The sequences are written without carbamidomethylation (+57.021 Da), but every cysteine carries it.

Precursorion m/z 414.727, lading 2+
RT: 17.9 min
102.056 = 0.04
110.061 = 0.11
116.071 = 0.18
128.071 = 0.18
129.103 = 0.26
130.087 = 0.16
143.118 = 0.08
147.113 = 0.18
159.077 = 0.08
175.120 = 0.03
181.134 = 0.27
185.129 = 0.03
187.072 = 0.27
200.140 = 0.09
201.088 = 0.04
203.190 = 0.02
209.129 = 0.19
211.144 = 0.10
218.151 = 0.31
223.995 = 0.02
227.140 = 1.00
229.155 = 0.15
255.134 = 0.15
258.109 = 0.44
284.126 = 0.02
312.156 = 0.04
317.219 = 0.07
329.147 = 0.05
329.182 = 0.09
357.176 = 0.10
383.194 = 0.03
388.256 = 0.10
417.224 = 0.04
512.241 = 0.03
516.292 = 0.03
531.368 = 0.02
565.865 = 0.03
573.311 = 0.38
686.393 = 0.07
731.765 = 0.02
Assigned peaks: 147.113 -> y1 +K | 218.151 -> y2 +A | 317.219 -> y3 +V | 388.256 -> y4 +A | 255.134 -> b2 +[Delta:H(2)C(2)]-EV | 312.156 -> b3 +G | 512.241 -> b5 +EA | 129.103 -> y1-H2O | 130.087 -> y1-NH3 | 200.140 -> y2-H2O | 128.071 -> a1 | 227.140 -> a2 | 159.077 -> int GE-CO | 187.072 -> int GE | 201.088 -> int EA | 258.109 -> int GEA | 357.176 -> int VGEA | 102.056 -> imm. E
Peptide call: [Delta:H(2)C(2)]-EVGEAVAK, 90%
Mods: an acetaldehyde adduct on the N-terminus
Monoisotopic mass: 827.4389 Da
Bonds covered: 6 of 7
Observed mass: 827.439 Da

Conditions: enzyme=trypsin. Peptides were fragmented with HCD and the spectra were recorded on Q Exactive.